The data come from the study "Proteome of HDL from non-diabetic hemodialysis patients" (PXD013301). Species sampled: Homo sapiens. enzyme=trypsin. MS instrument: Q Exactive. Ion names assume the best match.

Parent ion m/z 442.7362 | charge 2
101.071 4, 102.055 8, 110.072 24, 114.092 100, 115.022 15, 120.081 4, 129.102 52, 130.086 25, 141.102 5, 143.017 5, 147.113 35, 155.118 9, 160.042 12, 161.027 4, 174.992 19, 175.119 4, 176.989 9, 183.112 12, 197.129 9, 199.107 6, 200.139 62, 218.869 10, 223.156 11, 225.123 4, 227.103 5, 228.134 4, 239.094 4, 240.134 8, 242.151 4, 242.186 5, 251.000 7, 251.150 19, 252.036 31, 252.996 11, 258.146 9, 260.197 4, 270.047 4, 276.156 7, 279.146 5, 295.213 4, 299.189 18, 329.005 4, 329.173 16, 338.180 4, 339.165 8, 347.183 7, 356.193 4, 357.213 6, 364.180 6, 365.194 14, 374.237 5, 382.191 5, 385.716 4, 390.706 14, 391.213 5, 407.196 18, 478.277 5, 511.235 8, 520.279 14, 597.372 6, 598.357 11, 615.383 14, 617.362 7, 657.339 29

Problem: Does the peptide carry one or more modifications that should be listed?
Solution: No.

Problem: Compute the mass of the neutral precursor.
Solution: Neutral mass = 2 × (m/z − 1.00728) = 883.458 Da.

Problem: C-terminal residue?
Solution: K = lysine.

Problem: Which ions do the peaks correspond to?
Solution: 147.113 -> y1 +K, 276.156 -> y2 +E, 407.196 -> y3 +M, 520.279 -> y4 +I, 657.339 -> y5 +H, 329.173 -> y5(2+), 385.716 -> y6(2+) +I, 228.134 -> b2 +NI, 365.194 -> b3 +H, 478.277 -> b4 +I, 129.102 -> y1-H2O, 130.086 -> y1-NH3, 258.146 -> y2-H2O, 347.183 -> b3-H2O, 200.139 -> a2, 382.191 -> int(HIM), 511.235 -> int(HIME), 102.055 -> immonium E, 110.072 -> immonium H

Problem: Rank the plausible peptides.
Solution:
1. NIHIMEK	99%

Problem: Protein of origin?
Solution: Serum paraoxonase/lactonase 3 (PON3, Q15166), residues 243 to 249.

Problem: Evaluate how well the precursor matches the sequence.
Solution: From the calculated m/z, 442.7366, an error of -0.8 ppm follows.

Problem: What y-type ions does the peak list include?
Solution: y1, y2, y3, y4, y5 and y6.